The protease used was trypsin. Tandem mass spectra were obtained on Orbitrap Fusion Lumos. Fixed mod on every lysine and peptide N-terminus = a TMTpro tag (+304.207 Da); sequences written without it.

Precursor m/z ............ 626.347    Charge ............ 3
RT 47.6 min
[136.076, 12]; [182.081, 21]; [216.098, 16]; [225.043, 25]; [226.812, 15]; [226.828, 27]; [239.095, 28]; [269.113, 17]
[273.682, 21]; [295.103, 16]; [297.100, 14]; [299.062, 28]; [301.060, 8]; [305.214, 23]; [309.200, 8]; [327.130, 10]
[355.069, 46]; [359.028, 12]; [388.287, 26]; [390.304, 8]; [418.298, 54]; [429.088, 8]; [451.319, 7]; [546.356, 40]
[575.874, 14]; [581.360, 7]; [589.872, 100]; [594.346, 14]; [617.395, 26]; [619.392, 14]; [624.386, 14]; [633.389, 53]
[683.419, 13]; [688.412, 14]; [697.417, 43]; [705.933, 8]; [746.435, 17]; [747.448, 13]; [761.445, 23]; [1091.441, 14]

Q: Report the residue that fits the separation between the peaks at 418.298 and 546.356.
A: Delta = 128.058; match: glutamine (Q) (residue mass 128.059).

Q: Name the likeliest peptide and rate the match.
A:
1. IQAEKSQQSSY (99%)

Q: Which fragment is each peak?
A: Y immonium 136.08; y1 182.08; int. SQ 216.10; y2 269.11; tag ion 305.21; a1 390.30; b1 418.30; b2 546.36; b5-NH3++ 581.36; b5++ 589.87; b3 617.40; b6-H2O++ 624.39; b6++ 633.39; b7-H2O++ 688.41; b7++ 697.42; b4 746.44; b8++ 761.45

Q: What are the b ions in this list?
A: b1, b2, b3, b4, b5, b6, b7 and b8.